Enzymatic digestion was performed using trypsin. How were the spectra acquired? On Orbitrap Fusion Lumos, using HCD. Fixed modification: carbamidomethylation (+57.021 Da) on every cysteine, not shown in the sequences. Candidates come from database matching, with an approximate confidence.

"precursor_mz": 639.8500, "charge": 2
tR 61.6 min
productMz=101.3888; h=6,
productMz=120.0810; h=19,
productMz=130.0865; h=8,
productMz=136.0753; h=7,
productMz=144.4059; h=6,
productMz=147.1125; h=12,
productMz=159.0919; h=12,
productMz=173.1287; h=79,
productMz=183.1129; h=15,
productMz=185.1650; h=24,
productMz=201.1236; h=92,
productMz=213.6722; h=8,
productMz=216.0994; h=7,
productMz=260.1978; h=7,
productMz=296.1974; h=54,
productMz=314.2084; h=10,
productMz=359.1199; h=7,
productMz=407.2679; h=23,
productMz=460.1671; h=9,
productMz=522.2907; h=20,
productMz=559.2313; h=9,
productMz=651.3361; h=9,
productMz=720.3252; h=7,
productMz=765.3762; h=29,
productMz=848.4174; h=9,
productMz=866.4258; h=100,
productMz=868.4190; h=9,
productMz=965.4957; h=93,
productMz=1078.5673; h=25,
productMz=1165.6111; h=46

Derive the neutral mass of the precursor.
1277.685 Da, calculated as (m/z − 1.00728) × 2.

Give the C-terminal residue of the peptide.
K (lysine).

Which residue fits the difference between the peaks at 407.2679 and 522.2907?
The spacing of 115.0228 matches aspartate (D), whose residue mass is 115.0269.

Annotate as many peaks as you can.
147.1125 y1; 260.1978 y2; 407.2679 y3; 522.2907 y4; 651.3361 y5; 765.3762 y6; 866.4258 y7; 965.4957 y8; 1078.5673 y9; 1165.6111 y10; 201.1236 b2; 314.2084 b3; 130.0865 y1-NH3; 848.4174 y7-H2O; 183.1129 b2-H2O; 296.1974 b3-H2O; 173.1287 a2; 216.0994 internal TN; 359.1199 internal NED; 460.1671 internal TNED; 120.0810 imm F

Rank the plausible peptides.
ISIVTNEDFLK
Match probability: 0.99
Competing matches: none found